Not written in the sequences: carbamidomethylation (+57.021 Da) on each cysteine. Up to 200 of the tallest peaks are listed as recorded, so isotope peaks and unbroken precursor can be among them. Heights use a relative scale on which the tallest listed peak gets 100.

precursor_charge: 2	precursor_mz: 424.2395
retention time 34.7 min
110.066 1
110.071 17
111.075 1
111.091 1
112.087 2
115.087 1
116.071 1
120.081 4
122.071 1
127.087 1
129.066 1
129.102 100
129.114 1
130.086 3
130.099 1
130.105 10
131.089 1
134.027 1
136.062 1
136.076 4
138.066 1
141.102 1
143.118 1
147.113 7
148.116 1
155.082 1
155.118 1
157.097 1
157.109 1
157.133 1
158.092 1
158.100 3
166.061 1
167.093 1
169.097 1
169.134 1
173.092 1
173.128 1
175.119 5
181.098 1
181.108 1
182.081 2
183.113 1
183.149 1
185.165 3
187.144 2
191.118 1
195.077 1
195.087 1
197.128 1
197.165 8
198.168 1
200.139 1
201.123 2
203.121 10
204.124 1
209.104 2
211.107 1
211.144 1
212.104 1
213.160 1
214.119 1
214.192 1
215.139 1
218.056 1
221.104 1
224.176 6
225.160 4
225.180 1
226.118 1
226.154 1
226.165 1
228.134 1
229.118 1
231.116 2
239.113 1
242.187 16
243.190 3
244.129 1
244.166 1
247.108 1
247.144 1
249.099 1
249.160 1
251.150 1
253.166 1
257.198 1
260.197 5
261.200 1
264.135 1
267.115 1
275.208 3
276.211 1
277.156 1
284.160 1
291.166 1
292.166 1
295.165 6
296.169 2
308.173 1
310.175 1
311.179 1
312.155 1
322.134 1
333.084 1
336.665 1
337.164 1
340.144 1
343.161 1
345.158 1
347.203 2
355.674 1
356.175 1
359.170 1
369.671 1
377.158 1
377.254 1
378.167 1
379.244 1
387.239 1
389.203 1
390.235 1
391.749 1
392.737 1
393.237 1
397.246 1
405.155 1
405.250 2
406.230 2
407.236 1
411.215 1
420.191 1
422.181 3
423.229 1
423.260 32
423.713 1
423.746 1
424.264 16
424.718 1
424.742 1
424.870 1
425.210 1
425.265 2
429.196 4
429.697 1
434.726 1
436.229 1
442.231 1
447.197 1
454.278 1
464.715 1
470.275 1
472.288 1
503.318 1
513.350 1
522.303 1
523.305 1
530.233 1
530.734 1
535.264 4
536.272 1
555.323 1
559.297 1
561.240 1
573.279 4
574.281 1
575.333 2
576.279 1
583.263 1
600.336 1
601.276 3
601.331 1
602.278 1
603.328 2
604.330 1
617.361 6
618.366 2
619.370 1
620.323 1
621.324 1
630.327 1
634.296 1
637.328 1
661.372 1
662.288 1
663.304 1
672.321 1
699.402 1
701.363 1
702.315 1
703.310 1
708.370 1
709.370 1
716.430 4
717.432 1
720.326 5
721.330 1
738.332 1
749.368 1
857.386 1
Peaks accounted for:
| m/z | ion |
|---|---|
| 129.102 | y1-H2O+ |
| 130.086 | y1-NH3+ |
| 131.089 | y1-NH3+ M+1 |
| 147.113 | y1+ |
| 148.116 | y1+ M+1 |
| 203.121 | a2+ |
| 204.124 | a2+ M+1 |
| 231.116 | b2+ |
| 257.198 | y2-H2O+ |
| 275.208 | y2+ |
| 276.211 | y2+ M+1 |
| 345.158 | b3+ |
| 390.235 | y3+ |
| 503.318 | y4+ |
| 600.336 | y5-NH3+ |
| 617.361 | y5+ |
| 618.366 | y5+ M+1 |
| 619.370 | y5+ M+2 |
| 699.402 | y6-NH3+ |
| 701.363 | b6+ |
| 716.430 | y6+ |
| 717.432 | y6+ M+1 |
Interpretation: MVNLDKK
Probability correct: 0.90
Formula: C36H66N10O11S; Monoisotopic mass: 846.4633 Da; Intensity explained: 34%; Species: Dehalobacter restrictus

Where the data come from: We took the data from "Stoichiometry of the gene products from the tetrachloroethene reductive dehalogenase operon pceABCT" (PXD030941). This one is from Dehalobacter restrictus. The proteins were cleaved with trypsin. Instrument and fragmentation method: Orbitrap Exploris 480, HCD.